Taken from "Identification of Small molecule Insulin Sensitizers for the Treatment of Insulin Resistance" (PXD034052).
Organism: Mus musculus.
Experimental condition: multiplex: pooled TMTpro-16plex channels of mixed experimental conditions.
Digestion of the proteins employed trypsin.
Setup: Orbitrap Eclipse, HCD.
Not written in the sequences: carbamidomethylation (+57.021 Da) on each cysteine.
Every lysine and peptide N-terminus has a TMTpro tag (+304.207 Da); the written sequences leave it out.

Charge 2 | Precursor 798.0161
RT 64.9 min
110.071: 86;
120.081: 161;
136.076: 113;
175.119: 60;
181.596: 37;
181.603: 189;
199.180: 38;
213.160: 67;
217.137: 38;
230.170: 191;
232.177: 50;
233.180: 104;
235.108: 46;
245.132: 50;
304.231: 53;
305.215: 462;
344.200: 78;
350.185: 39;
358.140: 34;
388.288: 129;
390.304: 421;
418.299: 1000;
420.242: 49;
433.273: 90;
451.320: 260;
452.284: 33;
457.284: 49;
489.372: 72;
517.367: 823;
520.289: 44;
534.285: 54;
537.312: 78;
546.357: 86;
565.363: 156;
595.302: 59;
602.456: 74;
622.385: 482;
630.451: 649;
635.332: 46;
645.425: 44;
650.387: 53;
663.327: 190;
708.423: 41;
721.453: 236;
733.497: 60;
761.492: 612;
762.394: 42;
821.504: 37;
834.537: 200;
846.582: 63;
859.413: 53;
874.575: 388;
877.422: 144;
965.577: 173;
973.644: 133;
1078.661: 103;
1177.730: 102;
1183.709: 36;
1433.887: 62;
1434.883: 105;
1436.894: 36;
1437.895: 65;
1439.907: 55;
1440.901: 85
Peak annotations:
int VI: 213.160
int IM-CO: 217.137
int IM: 245.132
tag ion: 305.215
int VIM: 344.200
a1: 390.304
b1: 418.299
y1: 451.320
int VIML: 457.284
a2: 489.372
b2: 517.367
y2: 565.363
a3: 602.456
y3: 622.385
b3: 630.451
y4: 721.453
a4: 733.497
b4: 761.492
y5: 834.537
a5: 846.582
b5: 874.575
y6: 965.577
b6: 973.644
y7: 1078.661
y8: 1177.730
Suggested sequence: IVIMLVGNK, 0.99
PTMs: only the fixed ones
Theoretical neutral mass: 1594.0137 Da
Share of listed intensity explained: 70%
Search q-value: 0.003
Cleavage: one end was not made by the enzyme
Residues the ladder does not order: none